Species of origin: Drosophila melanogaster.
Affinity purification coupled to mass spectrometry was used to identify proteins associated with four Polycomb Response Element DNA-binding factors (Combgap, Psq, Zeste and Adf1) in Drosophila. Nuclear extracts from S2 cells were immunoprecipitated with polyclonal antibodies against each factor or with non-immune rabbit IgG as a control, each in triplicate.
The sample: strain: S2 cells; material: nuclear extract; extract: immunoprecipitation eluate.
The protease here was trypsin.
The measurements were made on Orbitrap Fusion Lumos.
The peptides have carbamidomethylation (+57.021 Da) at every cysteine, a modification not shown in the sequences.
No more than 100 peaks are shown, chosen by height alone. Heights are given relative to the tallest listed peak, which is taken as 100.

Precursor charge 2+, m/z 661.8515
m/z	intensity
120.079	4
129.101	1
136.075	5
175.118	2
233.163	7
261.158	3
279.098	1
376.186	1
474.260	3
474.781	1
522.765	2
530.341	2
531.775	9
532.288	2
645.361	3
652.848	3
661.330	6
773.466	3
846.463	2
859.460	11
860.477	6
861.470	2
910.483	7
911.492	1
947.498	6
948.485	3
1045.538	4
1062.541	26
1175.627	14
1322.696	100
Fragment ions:
* 175.12 = y1+ +R
* 645.36 = y5+
* 773.47 = y6+ +K
* 860.48 = y7+ +S
* 947.50 = y8+ +S
* 474.26 = y8++
* 1062.54 = y9+ +D
* 531.78 = y9++
* 1175.63 = y10+ +L
* 261.16 = b2+ +FL
* 376.19 = b3+ +D
* 522.77 = y9-H2O++
* 233.16 = a2+
* 652.85 = precursor-H2O++
* 1322.70 = precursor+
* 120.08 = imm(F)
Peptide call: FLDSSKDEIIR
Assignment confidence: high
Not ruled out: nothing close
PTMs: none; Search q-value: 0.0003; From protein: Proteasome subunit alpha type-1 (Prosalpha6, P12881); Position in protein: 179-189; Species: Drosophila melanogaster